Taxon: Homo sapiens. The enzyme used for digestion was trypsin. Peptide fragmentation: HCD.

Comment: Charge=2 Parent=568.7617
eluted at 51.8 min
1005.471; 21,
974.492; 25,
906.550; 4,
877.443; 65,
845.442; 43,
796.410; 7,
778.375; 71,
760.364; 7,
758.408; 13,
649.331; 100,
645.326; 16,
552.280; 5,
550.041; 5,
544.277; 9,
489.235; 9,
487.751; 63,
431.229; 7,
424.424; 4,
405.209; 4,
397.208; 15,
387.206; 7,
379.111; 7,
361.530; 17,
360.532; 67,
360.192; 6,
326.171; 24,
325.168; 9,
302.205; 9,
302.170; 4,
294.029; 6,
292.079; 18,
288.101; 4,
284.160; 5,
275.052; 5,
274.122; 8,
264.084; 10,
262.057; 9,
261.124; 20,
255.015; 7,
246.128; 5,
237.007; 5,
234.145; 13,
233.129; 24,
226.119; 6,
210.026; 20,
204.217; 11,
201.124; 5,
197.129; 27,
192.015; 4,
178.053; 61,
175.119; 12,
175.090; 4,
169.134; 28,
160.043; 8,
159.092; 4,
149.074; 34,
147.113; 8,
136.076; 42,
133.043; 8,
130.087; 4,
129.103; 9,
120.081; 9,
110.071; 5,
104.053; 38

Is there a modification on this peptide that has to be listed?
Yes. Modification entry: carbamidomethylation on C2.

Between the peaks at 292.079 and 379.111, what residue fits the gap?
The gap equals 87.032 and corresponds to serine (S), which has a residue mass of 87.032.

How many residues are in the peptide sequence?
Number of residues: 9.

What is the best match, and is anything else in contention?
MC[+57.0215]SLTFYSK, 99%

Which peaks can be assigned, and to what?
104.05 [immonium M], 120.08 [immonium F], 129.10 [y1-18], 130.09 [y1-17], 133.04 [immonium C(cam)], 136.08 [immonium Y], 147.11 [y1], 234.15 [y2], 264.08 [a2], 284.16 [internal SLT-18], 292.08 [b2], 302.17 [internal SLT], 379.11 [b3], 397.21 [y3], 544.28 [y4], 645.33 [y5], 758.41 [y6], 845.44 [y7], 1005.47 [y8]

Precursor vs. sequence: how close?
Calc. m/z 568.7594, error +4.1 ppm.